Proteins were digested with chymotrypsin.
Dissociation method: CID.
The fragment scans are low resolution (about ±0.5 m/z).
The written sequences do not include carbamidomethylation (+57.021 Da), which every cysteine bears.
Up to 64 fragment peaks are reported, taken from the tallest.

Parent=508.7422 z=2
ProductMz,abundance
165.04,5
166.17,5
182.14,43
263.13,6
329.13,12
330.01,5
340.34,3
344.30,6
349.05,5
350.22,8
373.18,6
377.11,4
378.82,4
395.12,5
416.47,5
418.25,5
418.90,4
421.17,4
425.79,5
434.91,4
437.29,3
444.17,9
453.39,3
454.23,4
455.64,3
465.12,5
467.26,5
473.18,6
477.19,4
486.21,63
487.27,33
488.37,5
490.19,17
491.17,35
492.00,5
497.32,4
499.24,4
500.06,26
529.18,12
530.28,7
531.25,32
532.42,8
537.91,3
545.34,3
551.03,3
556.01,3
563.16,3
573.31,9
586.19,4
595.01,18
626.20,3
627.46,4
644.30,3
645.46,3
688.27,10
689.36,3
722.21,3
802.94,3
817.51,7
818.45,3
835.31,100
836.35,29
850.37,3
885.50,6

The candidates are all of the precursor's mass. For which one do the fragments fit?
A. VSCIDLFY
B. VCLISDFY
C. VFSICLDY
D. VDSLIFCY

It is B, VCLISDFY. For the b and y ions, the match counts are 4 for A, 10 for B, 2 for C and 2 for D.

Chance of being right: 99%
Fragment ions:
m/z 182.14: y1
m/z 329.13: y2
m/z 373.18: b3
m/z 444.17: y3
m/z 486.21: b4
m/z 500.06: parent-H2O^2+
m/z 531.25: y4
m/z 532.42: y4 isotope
m/z 545.34: a5
m/z 573.31: b5
m/z 626.20: y5-H2O
m/z 644.30: y5
m/z 688.27: b6
m/z 689.36: b6 isotope
m/z 835.31: b7
m/z 836.35: b7 isotope